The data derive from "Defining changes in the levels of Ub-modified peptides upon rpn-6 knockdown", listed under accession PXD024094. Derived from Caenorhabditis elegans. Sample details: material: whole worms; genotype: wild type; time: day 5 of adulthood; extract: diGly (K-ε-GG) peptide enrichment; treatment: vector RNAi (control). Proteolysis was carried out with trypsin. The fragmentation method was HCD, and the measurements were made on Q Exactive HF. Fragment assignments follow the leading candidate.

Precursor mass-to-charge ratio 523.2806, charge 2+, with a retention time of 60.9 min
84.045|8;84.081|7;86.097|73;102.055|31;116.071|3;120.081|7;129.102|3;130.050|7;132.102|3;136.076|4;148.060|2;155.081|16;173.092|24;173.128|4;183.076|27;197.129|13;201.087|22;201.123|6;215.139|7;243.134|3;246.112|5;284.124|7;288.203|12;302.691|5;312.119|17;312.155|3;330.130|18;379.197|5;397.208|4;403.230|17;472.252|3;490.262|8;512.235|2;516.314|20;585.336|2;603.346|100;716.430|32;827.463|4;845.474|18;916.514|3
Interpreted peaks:
- 132.102: y(1)
- 288.203: y(2)
- 403.230: y(3)
- 516.314: y(4)
- 603.346: y(5)
- 716.430: y(6)
- 845.474: y(7)
- 916.514: y(8)
- 201.087: b(2)
- 330.130: b(3)
- 585.336: y(5)-H2O
- 827.463: y(7)-H2O
- 183.076: b(2)-H2O
- 312.119: b(3)-H2O
- 512.235: b(5)-H2O
- 102.055: a(1)
- 173.092: a(2)
- 173.128: int(IS-CO)
- 201.123: int(IS)
- 215.139: int(EI-CO)
- 243.134: int(EI)
- 472.252: int(SLDR)
- 84.045: immonium E-H2O
- 86.097: immonium L/I
Candidate peptides:
1. EAEISLDRL | secure, 99%
Mods: none
Mass error: +1.4 ppm
Explained intensity: 82%
Bonds covered: 8 of 8
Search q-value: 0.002
Protein: Protein unc-87 (unc-87, P37806)
Location: 557-565
Measured neutral mass: 1044.547 Da
Termini: one end was not made by the enzyme
Stretches of unproven order: none